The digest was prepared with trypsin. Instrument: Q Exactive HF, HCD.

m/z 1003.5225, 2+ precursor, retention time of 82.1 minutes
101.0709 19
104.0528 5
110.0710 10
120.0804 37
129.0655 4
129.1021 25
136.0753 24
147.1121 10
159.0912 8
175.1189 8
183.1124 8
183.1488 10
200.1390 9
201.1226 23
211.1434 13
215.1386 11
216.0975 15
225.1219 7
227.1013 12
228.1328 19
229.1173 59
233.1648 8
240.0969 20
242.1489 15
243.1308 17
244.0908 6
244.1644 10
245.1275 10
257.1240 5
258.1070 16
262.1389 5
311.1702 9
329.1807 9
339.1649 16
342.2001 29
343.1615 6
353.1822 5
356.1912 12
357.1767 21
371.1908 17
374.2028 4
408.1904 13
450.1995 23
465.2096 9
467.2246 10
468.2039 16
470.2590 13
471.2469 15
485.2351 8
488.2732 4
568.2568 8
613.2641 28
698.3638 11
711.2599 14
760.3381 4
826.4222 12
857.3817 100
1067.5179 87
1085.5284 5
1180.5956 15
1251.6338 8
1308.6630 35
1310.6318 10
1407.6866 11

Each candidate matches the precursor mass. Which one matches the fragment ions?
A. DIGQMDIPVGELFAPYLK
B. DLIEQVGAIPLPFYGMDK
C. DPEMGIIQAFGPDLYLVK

The peptide is DLIEQVGAIPLPFYGMDK (B). The matched b and y ions number 2 for A, 15 for B and 1 for C.

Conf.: 99%
Peak assignments: 857.38 (y7), 1067.52 (y9), 229.12 (b2), 120.08 (imm(F)), 1308.66 (y12), 342.20 (b3), 613.26 (y5), 129.10 (y1-H2O), 136.08 (imm(Y)), 201.12 (a2), 450.20 (y4), 357.18 (int. EQV), 240.10 (int. EQ-H2O), 101.07 (imm(Q)), 228.13 (int. QV), 371.19 (int. IEQ), 243.13 (int. IE), 339.16 (int. EQV-H2O), 258.11 (int. EQ), 471.25 (b4), 242.15 (int. GAI), 1180.60 (y10), 470.26 (int. IEQV), 408.19 (int. PFY), 211.14 (int. IP), 826.42 (b8), 356.19 (int. QVGA), 698.36 (b6), 215.14 (int. IE-CO), 183.15 (int. IP-CO), 245.13 (int. PF), 147.11 (y1), 200.14 (int. QV-CO), 465.21 (int. PFYG), 1251.63 (y11), 225.12 (int. IE-H2O), 104.05 (imm(M)), 353.18 (int. IEQ-H2O), 262.14 (y2), 129.07 (int. GA), 760.34 (y6)